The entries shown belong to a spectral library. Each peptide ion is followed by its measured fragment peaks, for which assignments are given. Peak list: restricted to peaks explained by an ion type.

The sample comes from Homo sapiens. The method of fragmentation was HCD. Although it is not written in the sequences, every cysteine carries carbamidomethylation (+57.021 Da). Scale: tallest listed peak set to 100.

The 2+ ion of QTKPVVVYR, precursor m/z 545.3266
101.071 = 4 (a(1))
112.087 = 1 (imm. R-NH3)
136.076 = 4 (imm. Y)
169.133 = 3 (int PV-CO)
175.119 = 10 (y(1))
197.129 = 4 (int PV)
202.119 = 2 (a(2))
212.103 = 19 (b(2)-H2O)
213.087 = 1 (b(2)-NH3)
230.113 = 4 (b(2))
230.149 = 5 (int TK)
260.149 = 1 (y(4)-NH3++)
296.198 = 3 (int PVV)
321.155 = 2 (y(2)-NH3)
338.182 = 3 (y(2))
340.199 = 9 (b(3)-H2O)
341.182 = 1 (b(3)-NH3)
366.724 = 2 (y(6)++)
395.265 = 1 (int PVVV)
430.772 = 6 (y(7)++)
437.251 = 6 (y(3))
536.321 = 62 (y(4))
536.816 = 62 (precursor-NH3++)
635.383 = 8 (y(5))
732.440 = 100 (y(6))
860.535 = 17 (y(7))
961.580 = 4 (y(8))
Probability correct: 0.99

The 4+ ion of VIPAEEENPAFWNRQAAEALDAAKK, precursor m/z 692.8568
120.081 = 31 (imm. F)
129.103 = 59 (y(1)-H2O)
130.087 = 10 (y(1)-NH3)
147.113 = 12 (y(1))
159.092 = 14 (imm. W)
185.165 = 100 (a(2))
213.160 = 27 (b(2))
257.198 = 7 (y(2)-H2O)
258.109 = 3 (int DAA)
275.208 = 12 (y(2))
298.140 = 22 (int PAE)
300.156 = 3 (int ALD)
346.245 = 8 (y(3))
371.191 = 3 (int ALDA)
417.282 = 29 (y(4))
427.183 = 22 (int PAEE)
532.311 = 22 (y(5))
556.227 = 17 (int PAEEE)
645.392 = 14 (y(6))
670.267 = 83 (int PAEEEN)
716.430 = 17 (y(7))
786.417 = 14 (y(14)++)
845.474 = 3 (y(8))
859.956 = 11 (y(15)++)
916.510 = 7 (y(9))
Probability correct: 0.99